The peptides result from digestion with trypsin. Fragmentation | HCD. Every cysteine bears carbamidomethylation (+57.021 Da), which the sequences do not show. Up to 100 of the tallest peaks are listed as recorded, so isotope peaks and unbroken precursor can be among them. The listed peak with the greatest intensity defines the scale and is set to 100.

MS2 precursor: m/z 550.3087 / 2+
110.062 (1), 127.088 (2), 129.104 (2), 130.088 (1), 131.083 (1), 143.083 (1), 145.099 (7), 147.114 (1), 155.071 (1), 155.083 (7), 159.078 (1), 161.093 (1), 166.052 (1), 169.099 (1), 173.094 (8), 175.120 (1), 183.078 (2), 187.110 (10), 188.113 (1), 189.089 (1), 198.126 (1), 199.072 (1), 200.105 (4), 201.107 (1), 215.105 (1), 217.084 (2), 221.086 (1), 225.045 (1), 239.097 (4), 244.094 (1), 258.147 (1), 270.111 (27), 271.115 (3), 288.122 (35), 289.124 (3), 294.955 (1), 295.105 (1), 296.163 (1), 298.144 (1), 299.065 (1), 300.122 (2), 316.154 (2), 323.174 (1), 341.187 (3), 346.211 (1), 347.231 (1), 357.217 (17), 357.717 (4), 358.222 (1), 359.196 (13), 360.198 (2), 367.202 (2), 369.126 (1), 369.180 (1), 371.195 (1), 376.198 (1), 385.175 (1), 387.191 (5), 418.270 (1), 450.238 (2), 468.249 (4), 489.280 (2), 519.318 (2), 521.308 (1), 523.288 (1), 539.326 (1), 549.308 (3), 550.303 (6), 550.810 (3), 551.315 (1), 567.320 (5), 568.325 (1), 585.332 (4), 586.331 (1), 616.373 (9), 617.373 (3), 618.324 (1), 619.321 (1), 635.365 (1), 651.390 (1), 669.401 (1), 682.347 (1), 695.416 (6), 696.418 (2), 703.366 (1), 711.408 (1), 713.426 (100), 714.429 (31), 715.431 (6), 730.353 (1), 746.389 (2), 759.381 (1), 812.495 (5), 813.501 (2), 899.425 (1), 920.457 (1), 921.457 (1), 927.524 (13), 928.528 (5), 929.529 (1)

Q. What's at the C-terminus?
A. K, that is, lysine.

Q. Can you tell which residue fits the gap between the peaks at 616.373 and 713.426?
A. Here the gap is 97.053, a match for proline (P) with its residue mass of 97.053.

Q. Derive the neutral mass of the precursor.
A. 1098.603 Da, the result of (m/z minus 1.00728) times 2.

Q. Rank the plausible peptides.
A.
1. ATDVPPTATVK (firm)

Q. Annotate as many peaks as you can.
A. 147.11 y1; 347.23 y3; 418.27 y4; 519.32 y5; 616.37 y6; 713.43 y7; 357.22 y7(2+); 812.50 y8; 927.52 y9; 173.09 b2; 288.12 b3; 387.19 b4; 682.35 b7; 129.10 y1-H2O; 130.09 y1-NH3; 695.42 y7-H2O; 155.08 b2-H2O; 270.11 b3-H2O; 369.18 b4-H2O; 145.10 a2; 359.20 a4; 187.11 DV-CO internal; 189.09 TD-CO internal; 199.07 TD-H2O internal; 215.11 DV internal; 217.08 TD internal; 296.16 PPT internal; 298.14 TDV-H2O internal; 316.15 TDV internal; 367.20 PPTA internal; 371.20 PTAT internal; 468.25 PPTAT internal; 567.32 PPTATV internal; 188.11 DV-CO internal+i; 271.12 b3-H2O+i; 289.12 b3+i; 357.72 y7(2+)+i; 358.22 y7(2+)+2i; 360.20 a4+i; 568.33 PPTATV internal+i; 617.37 y6+i; 696.42 y7-H2O+i; 714.43 y7+i; 715.43 y7+2i; 813.50 y8+i; 928.53 y9+i; 929.53 y9+2i